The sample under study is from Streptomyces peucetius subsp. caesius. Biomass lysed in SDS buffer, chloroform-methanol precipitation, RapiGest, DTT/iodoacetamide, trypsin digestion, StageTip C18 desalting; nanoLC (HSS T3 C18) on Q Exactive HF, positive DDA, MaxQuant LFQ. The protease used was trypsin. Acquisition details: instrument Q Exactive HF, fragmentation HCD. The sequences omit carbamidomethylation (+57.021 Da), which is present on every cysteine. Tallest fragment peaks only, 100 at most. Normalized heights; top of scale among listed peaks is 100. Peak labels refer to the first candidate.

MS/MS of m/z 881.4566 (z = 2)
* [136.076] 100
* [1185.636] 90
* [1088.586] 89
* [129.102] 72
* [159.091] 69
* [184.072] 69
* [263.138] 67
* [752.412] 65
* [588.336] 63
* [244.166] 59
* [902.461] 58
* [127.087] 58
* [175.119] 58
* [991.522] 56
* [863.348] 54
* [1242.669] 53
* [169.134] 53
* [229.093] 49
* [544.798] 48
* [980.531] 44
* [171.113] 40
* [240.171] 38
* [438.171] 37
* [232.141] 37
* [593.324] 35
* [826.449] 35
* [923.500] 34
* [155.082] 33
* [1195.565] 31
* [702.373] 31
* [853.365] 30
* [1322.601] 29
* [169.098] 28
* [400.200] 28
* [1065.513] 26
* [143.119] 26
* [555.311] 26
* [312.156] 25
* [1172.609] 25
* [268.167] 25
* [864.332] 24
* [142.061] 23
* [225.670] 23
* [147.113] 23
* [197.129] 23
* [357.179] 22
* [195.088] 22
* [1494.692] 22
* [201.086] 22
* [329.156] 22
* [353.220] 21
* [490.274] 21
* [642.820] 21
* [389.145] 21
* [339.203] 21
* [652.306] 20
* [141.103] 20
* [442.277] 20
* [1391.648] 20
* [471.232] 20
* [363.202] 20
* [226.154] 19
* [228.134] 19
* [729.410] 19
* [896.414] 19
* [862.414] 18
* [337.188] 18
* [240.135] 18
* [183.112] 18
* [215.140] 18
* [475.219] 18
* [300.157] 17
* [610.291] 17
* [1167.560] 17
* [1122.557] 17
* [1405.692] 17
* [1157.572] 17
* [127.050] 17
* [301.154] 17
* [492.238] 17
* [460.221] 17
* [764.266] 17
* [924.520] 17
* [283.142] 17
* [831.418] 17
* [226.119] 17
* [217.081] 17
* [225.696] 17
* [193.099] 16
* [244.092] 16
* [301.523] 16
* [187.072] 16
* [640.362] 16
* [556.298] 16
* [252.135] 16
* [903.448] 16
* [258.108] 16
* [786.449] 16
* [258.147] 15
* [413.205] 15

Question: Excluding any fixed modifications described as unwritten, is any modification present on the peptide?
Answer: Negative.

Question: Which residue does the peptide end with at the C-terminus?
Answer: F (phenylalanine).

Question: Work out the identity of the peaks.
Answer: 136.076 is imm(Y); 1185.636 is y(12); 1088.586 is y(11); 263.138 is y(2); 752.412 is y(7); 991.522 is y(10); 1242.669 is y(13); 544.798 is y(11)(2+); 171.113 is b(2); 593.324 is y(12)(2+); 400.200 is y(3); 143.119 is a(2); 268.167 is internal-APV; 357.179 is b(4); 353.220 is internal-PVGV; 490.274 is internal-PVGVH; 339.203 is internal-AAPV; 363.202 is internal-PPPA; 337.188 is internal-PPAA; 240.135 is internal-PAA; 300.157 is b(3); 556.298 is y(5); 252.135 is internal-GPP; 258.108 is internal-AEG

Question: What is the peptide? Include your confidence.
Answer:
- VAEGYGPPPAAPVGVHPF | very strong, 99%

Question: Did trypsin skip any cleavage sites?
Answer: Count: 0.

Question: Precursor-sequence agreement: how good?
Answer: Compared with the calculated m/z (881.4516), the error amounts to +5.7 ppm.

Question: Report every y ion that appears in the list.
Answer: y2, y3, y5, y7, y10, y11, y12 and y13.

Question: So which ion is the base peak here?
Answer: The peak at m/z 136.076 is imm(Y): the immonium ion of tyrosine.